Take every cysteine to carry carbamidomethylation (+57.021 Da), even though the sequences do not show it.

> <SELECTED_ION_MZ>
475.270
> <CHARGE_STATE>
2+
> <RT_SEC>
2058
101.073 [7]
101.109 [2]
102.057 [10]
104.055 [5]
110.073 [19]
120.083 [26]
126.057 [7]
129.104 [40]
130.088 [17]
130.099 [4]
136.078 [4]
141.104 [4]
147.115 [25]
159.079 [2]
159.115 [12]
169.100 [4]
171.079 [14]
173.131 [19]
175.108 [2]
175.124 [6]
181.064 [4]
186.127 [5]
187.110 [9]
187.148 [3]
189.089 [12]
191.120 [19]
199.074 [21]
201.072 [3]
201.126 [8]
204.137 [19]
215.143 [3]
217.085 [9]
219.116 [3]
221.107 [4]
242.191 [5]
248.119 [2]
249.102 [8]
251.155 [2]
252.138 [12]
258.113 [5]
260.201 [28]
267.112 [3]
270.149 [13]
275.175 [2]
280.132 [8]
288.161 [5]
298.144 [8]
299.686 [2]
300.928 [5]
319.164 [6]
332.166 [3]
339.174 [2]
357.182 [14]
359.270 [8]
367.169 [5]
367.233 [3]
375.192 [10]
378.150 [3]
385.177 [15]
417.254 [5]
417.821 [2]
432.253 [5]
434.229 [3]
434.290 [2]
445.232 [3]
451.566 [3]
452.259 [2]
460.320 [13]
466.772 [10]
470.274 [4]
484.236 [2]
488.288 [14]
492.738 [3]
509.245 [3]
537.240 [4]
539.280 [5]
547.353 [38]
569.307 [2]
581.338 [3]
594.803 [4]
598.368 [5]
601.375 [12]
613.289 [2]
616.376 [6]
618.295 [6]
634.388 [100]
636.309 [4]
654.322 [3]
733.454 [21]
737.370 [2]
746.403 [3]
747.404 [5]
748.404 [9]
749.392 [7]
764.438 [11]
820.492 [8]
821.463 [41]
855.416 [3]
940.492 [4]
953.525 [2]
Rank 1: ESVSSTVLK (0.99)
Modifications: none
Elemental formula: C40H72N10O16
Calculated mass: 948.5128 Da
Backbone bonds with an ion: 8 of 8
Protein match: Arginine--tRNA ligase (argS, A0AAW9K761)
Location: 87-95
Organism: Carnobacterium maltaromaticum
Residues whose order the peaks leave open: none
Fragment ions: 147.12 [y1]; 260.20 [y2]; 359.27 [y3]; 460.32 [y4]; 547.35 [y5]; 634.39 [y6]; 733.45 [y7]; 367.23 [y7++]; 820.49 [y8]; 217.09 [b2]; 129.10 [y1-H2O]; 130.09 [y1-NH3]; 242.19 [y2-H2O]; 616.38 [y6-H2O]; 199.07 [b2-H2O]; 298.14 [b3-H2O]; 385.18 [b4-H2O]; 102.06 [a1]; 189.09 [a2]; 288.16 [a3]; 375.19 [internal VSST]; 101.11 [immonium K]
Probably co-isolated: AFQHEIEHLDGK [z=3] - 204.14 [y2]; 219.12 [b2]; 319.16 [y3]; 432.25 [y4]; 484.24 [b4]; 855.42 [b7]; 940.49 [y8]

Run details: The sample: material: bacterial cells; medium: meat simulation medium; time: exponential growth phase. Proteins were proteolysed with trypsin. Data were collected with HCD fragmentation on Q Exactive HF-X.